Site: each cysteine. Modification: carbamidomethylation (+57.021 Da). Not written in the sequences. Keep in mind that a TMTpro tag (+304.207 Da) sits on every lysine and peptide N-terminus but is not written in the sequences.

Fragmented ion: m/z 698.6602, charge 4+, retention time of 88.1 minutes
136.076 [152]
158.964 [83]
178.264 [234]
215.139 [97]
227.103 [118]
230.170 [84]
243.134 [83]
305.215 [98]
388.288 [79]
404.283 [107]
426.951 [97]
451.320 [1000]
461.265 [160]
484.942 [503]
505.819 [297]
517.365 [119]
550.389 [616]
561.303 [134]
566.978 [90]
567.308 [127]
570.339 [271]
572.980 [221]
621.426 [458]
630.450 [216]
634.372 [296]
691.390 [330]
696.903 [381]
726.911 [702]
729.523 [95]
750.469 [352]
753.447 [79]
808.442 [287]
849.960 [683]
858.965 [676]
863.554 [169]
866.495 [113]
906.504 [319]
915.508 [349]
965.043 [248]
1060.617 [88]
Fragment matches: Imm-Y = 136.076, TL internal = 215.139, IE internal = 243.134, cleaved tag = 305.215, y1 = 451.320, b3(2+) = 505.819, y2 = 550.389, b4(2+) = 570.339, y3 = 621.426, b5(2+) = 634.372, b6(2+) = 691.390, b7(2+) = 726.911, y4 = 750.469, b8(2+) = 808.442, b9-H2O(2+) = 849.960, b9(2+) = 858.965, y5 = 863.554, b10-H2O(2+) = 906.504, b10(2+) = 915.508, b11(2+) = 965.043
Likeliest peptide: CLKEQNAYTLVIEAVK
Match confidence: 99%
Modifications: only the fixed ones | Elemental formula: C107[13C]21H214N24[15N]6O35S | Error: -0.7 ppm | Matched intensity: 71% | Backbone bonds with an ion: 13 of 15 | Protein match: Titin (Ttn, A2ASS6) | Order not shown by the fragments: C1-K3

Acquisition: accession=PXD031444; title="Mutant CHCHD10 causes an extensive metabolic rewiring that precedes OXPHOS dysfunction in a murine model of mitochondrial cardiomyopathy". The sample is from Mus musculus. Sample conditions: material: heart. Enzymatic digestion was performed using trypsin. MS instrument: Orbitrap Fusion Lumos | fragmentation: HCD.